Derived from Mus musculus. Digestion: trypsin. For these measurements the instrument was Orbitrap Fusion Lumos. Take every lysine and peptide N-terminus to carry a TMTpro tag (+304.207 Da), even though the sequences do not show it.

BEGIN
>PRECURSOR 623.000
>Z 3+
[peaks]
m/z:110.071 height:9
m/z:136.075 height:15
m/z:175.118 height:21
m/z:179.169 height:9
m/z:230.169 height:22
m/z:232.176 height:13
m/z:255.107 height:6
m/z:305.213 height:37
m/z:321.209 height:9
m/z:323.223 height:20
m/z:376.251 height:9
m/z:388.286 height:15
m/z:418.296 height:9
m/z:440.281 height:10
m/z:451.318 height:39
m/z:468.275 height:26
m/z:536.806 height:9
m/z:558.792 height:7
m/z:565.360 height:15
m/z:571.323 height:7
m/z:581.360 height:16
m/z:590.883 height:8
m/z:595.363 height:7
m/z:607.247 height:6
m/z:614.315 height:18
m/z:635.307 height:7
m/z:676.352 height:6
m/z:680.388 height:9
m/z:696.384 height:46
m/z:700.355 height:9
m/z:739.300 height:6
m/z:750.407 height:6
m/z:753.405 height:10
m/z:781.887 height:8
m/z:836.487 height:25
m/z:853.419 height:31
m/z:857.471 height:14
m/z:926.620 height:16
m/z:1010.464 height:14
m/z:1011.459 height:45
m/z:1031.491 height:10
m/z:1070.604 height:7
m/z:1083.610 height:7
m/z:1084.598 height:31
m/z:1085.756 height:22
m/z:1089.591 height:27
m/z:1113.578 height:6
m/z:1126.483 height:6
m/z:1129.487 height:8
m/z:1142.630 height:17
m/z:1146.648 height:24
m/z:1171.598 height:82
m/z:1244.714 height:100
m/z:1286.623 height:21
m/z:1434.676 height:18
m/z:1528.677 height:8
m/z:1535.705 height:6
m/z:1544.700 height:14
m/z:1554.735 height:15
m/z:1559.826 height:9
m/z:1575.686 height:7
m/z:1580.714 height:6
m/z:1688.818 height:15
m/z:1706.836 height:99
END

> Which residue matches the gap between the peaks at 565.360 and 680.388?
Gap of 115.028 observed, consistent with residue mass 115.027 for aspartate (D).

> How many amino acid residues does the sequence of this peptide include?
It has 10 residues.

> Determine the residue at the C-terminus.
K, that is, lysine.

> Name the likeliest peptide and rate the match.
YLDGYDRDNK - very strong, 99%

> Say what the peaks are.
mz,ion
1171.598,y7
696.384,b3
451.318,y1
305.213,tag ion
468.275,b1
836.487,y4
1286.623,y8
581.360,b2
136.075,immonium Y
565.360,y2
753.405,b4
1031.491,b6
440.281,a1
700.355,y9++
680.388,y3
635.307,y8-NH3++

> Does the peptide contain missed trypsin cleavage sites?
Total missed: 1 (after R7).

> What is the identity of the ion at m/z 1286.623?
You are looking at y8 at m/z 1286.623, which corresponds to the last 8 residues (DGYDRDNK), charge 1+.